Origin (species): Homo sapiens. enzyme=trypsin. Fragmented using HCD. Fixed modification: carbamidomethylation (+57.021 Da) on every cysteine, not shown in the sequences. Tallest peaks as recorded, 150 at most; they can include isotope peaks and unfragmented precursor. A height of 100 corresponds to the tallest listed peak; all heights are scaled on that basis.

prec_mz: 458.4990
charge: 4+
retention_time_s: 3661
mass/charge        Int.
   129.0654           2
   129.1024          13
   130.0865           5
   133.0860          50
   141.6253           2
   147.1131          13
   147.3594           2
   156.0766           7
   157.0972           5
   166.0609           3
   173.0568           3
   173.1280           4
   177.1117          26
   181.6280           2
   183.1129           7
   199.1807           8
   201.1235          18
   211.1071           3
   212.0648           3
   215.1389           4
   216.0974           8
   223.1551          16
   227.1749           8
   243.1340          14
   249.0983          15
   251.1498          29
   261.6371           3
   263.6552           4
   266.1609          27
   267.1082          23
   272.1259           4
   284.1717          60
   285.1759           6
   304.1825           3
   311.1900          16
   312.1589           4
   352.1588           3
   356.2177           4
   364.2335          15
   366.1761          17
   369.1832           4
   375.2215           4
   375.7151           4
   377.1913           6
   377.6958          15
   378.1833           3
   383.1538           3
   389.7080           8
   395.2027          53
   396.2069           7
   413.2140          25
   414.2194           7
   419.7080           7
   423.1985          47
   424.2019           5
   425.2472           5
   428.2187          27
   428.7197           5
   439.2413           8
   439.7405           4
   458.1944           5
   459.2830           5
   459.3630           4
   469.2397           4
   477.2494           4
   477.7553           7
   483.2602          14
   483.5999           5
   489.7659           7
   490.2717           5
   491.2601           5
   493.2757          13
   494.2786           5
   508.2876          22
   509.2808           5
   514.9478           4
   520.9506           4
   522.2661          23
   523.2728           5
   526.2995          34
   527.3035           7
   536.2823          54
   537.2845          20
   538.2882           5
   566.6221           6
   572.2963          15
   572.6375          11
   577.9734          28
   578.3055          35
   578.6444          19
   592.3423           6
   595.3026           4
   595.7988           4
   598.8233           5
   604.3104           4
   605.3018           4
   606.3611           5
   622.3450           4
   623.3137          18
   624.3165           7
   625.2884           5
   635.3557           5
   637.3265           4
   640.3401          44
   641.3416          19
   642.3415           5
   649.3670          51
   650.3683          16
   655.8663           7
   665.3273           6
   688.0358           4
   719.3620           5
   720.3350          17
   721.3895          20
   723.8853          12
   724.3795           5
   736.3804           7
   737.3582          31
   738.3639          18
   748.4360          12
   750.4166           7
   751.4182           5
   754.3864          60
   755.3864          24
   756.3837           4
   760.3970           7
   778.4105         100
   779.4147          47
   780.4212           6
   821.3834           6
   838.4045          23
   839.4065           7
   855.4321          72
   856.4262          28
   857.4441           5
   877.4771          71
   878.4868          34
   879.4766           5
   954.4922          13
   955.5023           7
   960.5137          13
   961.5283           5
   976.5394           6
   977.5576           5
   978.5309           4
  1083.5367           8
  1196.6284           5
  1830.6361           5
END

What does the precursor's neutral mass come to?
Applying (m/z − 1.00728) × 4 yields 1829.967 Da.

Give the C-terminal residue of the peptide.
Lysine, symbol K.

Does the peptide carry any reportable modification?
No modifications to list.

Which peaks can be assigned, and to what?
a_2+ 129.1024
y_1-NH3+ 130.0865
y_1+ 147.1131
b_2+ 157.0972
int GD 173.0568
int VT-CO 173.1280
int VT-H2O 183.1129
int IL-CO 199.1807
int VT 201.1235
int LE-CO 215.1389
int TN 216.0974
int IH-CO 223.1551
int IL 227.1749
int LE 243.1340
int EH-H2O 249.0983
int IH 251.1498
b_5++ 261.6371
y_4++ 263.6552
y_2-H2O+ 266.1609
int EH 267.1082
b_3+ 272.1259
y_2+ 284.1717
y_2+ M+1 285.1759
y_5-NH3++ 312.1589
int ILE 356.2177
int IHI 364.2335
int DIH 366.1761
y_6-NH3++ 369.1832
y_6++ 377.6958
y_3-H2O+ 395.2027
y_3-H2O+ M+1 396.2069
y_3+ 413.2140
y_3+ M+1 414.2194
y_7-NH3++ 419.7080
int GDIH 423.1985
int GDIH M+1 424.2019
y_7++ 428.2187
y_7++ M+1 428.7197
b_8++ 439.2413
b_8++ M+1 439.7405
y_8-NH3++ 469.2397
y_8++ 477.7553
int HILE 493.2757
int HILE M+1 494.2786
y_4-H2O+ 508.2876
b_5+ 522.2661
b_5+ M+1 523.2728
y_4+ 526.2995
y_4+ M+1 527.3035
y_15+++ 577.9734
y_15+++ M+1 578.3055
y_15+++ M+2 578.6444
y_10++ 598.8233
y_5-NH3+ 623.3137
y_5-NH3+ M+1 624.3165
b_6+ 635.3557
y_5+ 640.3401
y_5+ M+1 641.3416
y_5+ M+2 642.3415
y_12++ 723.8853
y_6-H2O+ 736.3804
y_6-NH3+ 737.3582
y_6-NH3+ M+1 738.3639
b_7+ 748.4360
y_6+ 754.3864
y_6+ M+1 755.3864
y_6+ M+2 756.3837
y_7-NH3+ 838.4045
y_7-NH3+ M+1 839.4065
y_7+ 855.4321
y_15-H2O++ 857.4441
b_8+ 877.4771
b_8+ M+1 878.4868
y_8+ 954.4922
y_8+ M+1 955.5023
b_9+ 976.5394
y_9+ 1083.5367
y_10+ 1196.6284

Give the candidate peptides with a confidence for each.
VGDIHILEVTNNLEHK
Est. probability: 99%
Alternative assignments: none found

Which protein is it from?
Zinc finger and BTB domain-containing protein 5 (ZBTB5, O15062), residues 389 to 404.

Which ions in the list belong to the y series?
y1, y2, y3, y4, y5, y6, y7, y8, y9, y10, y12 and y15.

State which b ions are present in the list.
b2, b3, b5, b6, b7, b8 and b9.